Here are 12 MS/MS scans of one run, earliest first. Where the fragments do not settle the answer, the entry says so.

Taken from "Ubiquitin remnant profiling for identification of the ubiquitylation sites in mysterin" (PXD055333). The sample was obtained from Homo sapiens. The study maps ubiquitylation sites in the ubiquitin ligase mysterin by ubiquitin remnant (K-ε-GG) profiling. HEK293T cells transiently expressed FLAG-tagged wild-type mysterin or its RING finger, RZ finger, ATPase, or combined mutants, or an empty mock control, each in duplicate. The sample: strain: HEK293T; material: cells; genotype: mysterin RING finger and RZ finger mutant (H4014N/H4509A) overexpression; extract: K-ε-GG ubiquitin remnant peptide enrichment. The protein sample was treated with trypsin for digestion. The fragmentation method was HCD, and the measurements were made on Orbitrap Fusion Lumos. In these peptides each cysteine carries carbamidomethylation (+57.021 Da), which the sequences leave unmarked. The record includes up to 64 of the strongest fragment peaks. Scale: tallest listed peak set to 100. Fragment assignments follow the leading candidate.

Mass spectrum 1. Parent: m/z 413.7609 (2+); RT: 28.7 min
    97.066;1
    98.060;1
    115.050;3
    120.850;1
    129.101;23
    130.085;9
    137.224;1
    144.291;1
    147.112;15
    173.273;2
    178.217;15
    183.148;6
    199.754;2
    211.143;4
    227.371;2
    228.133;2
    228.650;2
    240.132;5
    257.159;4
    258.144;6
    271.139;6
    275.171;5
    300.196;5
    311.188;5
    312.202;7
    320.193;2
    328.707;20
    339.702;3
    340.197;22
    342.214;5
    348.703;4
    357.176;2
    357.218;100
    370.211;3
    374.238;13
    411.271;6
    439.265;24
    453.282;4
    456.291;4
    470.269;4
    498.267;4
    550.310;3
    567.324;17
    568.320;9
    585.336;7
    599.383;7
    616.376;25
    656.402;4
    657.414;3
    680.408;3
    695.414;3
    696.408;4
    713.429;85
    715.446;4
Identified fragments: no assignments
Putative peptide: no reliable match

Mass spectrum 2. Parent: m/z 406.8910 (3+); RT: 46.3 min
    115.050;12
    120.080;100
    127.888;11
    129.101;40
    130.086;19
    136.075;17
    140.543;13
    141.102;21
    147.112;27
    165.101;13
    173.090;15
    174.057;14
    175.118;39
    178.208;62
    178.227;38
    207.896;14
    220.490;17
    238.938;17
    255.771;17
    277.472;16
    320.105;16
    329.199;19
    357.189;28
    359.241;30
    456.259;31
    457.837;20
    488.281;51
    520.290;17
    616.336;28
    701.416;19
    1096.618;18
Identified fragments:
120.080 imm F
175.118 y1
329.199 a2
357.189 b2
359.241 y3
456.259 b3
488.281 y4
616.336 y5
Putative peptide: NK[GG]VFQEALR, 0.90
PTMs: a diglycine remnant of ubiquitin on K2 | Error: -0.4 ppm | Intensity explained: 41%

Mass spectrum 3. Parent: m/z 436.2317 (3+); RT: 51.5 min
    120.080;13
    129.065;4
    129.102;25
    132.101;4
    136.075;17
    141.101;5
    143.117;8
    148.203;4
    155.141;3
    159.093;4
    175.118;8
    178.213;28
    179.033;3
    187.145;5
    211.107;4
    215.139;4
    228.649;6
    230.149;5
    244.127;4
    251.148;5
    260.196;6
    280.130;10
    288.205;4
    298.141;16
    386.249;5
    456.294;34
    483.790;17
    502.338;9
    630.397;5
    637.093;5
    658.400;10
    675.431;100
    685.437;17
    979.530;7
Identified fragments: no assignments
Putative peptide: no peptide assigned

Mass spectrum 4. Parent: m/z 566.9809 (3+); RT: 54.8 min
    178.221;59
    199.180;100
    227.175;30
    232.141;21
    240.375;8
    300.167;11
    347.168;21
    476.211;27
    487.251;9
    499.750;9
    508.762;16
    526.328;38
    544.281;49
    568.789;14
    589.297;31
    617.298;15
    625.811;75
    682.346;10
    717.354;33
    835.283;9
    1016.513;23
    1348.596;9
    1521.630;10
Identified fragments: no assignments
Putative peptide: not identified

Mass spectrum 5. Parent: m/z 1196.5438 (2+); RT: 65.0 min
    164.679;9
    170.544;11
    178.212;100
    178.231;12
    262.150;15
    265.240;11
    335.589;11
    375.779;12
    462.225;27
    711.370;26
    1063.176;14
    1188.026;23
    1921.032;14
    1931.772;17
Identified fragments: no assignments
Putative peptide: none found

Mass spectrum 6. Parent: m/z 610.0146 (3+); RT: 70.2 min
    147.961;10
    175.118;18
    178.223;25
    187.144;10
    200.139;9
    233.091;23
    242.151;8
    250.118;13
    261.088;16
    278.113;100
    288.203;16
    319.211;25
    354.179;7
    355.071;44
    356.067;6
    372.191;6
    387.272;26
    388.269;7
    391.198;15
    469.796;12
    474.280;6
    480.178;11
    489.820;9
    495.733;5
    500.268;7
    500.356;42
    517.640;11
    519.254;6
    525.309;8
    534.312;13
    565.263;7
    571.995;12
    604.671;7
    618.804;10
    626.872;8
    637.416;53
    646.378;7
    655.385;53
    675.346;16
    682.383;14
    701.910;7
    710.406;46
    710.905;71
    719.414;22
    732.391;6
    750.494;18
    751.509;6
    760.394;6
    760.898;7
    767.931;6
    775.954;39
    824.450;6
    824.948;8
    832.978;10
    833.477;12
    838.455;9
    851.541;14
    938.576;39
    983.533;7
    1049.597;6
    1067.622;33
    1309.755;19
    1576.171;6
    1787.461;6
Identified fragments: no assignments
Putative peptide: none found

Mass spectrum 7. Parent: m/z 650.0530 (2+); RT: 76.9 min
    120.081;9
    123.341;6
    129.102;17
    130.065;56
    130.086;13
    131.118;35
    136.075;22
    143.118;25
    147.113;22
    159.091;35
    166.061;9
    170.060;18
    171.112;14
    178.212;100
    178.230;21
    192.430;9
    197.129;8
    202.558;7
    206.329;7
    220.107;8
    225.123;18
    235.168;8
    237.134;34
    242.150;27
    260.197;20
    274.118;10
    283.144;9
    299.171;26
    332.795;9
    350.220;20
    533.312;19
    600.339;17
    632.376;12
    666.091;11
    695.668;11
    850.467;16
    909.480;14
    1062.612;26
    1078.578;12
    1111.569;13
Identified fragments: no assignments
Putative peptide: none found

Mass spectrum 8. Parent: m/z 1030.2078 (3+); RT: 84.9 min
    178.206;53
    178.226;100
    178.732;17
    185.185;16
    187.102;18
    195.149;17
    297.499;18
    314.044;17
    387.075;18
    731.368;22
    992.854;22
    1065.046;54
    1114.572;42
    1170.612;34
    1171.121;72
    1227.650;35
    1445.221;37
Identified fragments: no assignments
Putative peptide: not identified

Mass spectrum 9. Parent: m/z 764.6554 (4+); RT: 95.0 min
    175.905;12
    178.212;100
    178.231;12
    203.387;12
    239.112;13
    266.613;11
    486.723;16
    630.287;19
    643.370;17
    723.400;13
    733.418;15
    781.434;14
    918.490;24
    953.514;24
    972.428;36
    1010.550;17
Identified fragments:
630.287 b6-H2O
643.370 y7
781.434 y16 2+
953.514 y19 2+
Putative peptide: QYEGGIFK[GG]IASWADLVNAHVVPGSGVVK, 0.60; or something unlisted, 0.40

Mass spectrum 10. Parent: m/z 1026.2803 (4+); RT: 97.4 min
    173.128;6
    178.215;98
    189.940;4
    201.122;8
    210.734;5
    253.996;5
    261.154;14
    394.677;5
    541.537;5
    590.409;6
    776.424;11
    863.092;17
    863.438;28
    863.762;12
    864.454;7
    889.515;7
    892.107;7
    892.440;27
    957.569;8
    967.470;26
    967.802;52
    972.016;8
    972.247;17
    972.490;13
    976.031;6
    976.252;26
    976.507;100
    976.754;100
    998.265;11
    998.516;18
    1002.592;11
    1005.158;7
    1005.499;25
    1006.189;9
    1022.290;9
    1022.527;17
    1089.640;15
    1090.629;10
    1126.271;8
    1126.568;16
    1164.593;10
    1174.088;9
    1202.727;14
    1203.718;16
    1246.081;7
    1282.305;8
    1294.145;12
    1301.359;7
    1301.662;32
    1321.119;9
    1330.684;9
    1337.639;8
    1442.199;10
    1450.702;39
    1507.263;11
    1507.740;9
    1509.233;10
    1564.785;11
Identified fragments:
173.128 a2
201.122 b2
261.154 y2
863.092 y21 3+
892.107 y22 3+
957.569 y7
967.470 y24 3+
967.802 y24 3+ iso1
976.252 y33 4+
976.507 y33 4+ iso1
976.754 y33 4+ iso2
1005.158 y25 3+
1089.640 b10
1164.593 y18-H2O 2+
1202.727 b11
1294.145 y21 2+
1337.639 y22 2+
1442.199 y24-NH3 2+
1450.702 y24 2+
1507.263 y25 2+
1564.785 b28-NH3 2+
Putative peptide: ISPDTVLHLILPESPGSHEESREYSLEEVK[GG]ELLNK, 0.40; or ISPDTVLHLILPESPGSHEESREYSLEEVKELLNK[GG], 0.20; or something unlisted, 0.40

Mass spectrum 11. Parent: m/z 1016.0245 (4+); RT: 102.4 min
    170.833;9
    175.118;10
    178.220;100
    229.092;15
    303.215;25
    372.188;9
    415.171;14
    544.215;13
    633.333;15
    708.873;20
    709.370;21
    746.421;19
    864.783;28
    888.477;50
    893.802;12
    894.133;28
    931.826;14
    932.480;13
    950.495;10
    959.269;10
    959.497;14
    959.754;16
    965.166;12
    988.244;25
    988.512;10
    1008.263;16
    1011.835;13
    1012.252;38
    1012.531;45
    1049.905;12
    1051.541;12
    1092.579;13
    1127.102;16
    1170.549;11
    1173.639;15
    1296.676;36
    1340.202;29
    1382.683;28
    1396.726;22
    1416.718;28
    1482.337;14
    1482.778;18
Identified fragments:
175.118 y1
229.092 b2
303.215 y2
372.188 int EK[GG]
415.171 b3
544.215 b4
633.333 y5
708.873 y12 2+
709.370 y12 2+ iso1
746.421 y6
864.783 y22 3+
893.802 y23 3+
894.133 y23 3+ iso1
1092.579 y29 3+
1127.102 y19 2+
1170.549 b9
1296.676 y22 2+
1340.202 y23 2+
1382.683 b11
1396.726 y24 2+
1416.718 y12
Putative peptide: NNWEK[GG]EIAAVISPELEHLDKTLPTMNNLISQDKR, 0.90
PTMs: a diglycine remnant of ubiquitin on K5 | Error: +0.0 ppm | Intensity explained: 47%

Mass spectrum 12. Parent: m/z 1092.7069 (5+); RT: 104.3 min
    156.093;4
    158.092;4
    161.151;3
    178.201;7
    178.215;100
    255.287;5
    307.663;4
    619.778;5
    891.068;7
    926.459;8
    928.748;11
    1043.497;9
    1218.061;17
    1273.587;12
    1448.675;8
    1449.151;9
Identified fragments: no assignments
Putative peptide: no confident match